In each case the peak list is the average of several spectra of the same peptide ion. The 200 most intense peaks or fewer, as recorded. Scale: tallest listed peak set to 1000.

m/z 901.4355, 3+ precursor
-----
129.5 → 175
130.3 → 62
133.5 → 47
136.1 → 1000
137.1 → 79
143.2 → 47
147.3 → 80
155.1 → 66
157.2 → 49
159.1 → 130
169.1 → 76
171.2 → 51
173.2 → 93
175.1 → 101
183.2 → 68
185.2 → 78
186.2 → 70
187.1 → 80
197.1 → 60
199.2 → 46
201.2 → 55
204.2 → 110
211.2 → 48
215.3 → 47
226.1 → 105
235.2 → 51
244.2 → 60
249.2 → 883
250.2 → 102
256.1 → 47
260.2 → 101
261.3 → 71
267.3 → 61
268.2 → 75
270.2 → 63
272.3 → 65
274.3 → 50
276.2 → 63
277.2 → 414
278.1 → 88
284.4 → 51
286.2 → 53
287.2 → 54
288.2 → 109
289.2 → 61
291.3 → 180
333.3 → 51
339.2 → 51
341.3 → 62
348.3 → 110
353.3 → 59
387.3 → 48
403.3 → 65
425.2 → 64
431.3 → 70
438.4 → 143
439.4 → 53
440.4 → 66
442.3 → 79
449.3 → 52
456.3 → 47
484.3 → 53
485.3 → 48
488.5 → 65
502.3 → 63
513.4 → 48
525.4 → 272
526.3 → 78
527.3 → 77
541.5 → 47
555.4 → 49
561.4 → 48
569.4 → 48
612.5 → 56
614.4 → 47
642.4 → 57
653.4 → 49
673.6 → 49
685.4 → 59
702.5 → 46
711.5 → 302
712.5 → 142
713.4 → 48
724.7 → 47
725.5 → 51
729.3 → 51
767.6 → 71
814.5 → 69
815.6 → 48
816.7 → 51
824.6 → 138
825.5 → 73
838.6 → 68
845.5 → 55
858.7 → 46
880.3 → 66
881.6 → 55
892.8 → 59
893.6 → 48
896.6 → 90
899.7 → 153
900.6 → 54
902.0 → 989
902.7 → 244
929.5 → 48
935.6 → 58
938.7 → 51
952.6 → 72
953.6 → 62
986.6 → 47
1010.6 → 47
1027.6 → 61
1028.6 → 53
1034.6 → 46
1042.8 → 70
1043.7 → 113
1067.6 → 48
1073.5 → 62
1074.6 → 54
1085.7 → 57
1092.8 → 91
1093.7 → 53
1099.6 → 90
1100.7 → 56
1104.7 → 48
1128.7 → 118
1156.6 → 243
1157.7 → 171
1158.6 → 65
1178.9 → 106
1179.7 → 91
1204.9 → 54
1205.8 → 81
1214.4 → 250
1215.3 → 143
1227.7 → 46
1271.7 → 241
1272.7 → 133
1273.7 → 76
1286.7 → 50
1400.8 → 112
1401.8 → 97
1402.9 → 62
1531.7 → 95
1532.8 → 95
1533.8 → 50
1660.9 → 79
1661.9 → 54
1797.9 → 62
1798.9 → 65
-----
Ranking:
1. YLATAVTSVHEMENGFQIWSFSGK (high)
Elemental formula: C123H180N30O37S | Bond coverage: 14 of 23 | Order not shown by the fragments: Y1-L2, A5-H10, E11-N14
Fragment matches: 147.3 y1, 204.2 y2, 291.3 y3, 438.4 y4, 525.4 y5, 711.5 y6, 824.6 y7, 952.6 y8, 1099.6 y9, 1156.6 y10, 277.2 b2, 348.3 b3, 449.3 b4, 1043.7 b10, 274.3 y3-NH3, 431.3 b4-H2O, 502.3 b5-H2O, 702.5 b7-H2O, 249.2 a2, 136.1 imm Y, 159.1 imm W, 439.4 y4 isotope, 526.3 y5 isotope, 712.5 y6 isotope, 825.5 y7 isotope, 1100.7 y9 isotope, 1157.7 y10 isotope

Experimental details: Species of origin: Zea mays. Note that fragmentation was by HCD. Fragments were measured at unit resolution, so match them within 0.5 m/z.